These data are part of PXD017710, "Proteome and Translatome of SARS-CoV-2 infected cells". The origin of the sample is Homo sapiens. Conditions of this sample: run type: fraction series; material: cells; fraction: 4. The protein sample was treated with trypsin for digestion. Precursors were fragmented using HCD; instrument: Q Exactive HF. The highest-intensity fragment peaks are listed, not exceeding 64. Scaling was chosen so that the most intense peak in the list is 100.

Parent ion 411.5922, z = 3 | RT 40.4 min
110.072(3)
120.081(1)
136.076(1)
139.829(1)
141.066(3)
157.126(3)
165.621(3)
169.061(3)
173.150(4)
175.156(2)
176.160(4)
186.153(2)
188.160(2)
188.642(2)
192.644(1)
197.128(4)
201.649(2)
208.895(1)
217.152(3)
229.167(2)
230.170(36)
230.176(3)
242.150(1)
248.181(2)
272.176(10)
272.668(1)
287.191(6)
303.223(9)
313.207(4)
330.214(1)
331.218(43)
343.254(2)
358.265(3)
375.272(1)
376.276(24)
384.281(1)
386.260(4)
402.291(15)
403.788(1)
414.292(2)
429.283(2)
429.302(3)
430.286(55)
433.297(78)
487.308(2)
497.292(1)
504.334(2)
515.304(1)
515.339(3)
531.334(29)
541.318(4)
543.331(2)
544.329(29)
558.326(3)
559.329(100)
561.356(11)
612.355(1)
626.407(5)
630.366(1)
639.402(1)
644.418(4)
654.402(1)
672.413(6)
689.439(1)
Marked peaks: 559.329 [b3], 433.297 [y2], 430.286 [b2], 331.218 [b1], 230.170 [intact tag], 544.329 [y3-NH3], 531.334 [a3], 376.276 [y1], 402.291 [a2], 561.356 [y3], 303.223 [a1], 672.413 [b4], 644.418 [a4], 541.318 [b3-H2O], 217.152 [y2²⁺], 358.265 [y1-H2O], 188.642 [y1²⁺], 242.150 [internal LQ], 272.668 [y3-NH3²⁺], 654.402 [b4-H2O]
Best hit: [+229.1629]-TVELQGK[+229.1629]
Confidence: 98%
Competing matches: none found
Calculated monoisotopic mass: 1231.7542 Da
Precursor error: +0.5 ppm
Explained intensity: 81%
Bonds covered: 6 of 6
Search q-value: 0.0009
Source protein: Ras-related protein Rab-10 (RAB10, P61026)
Organism: Homo sapiens
Precursor neutral mass: 1231.755 Da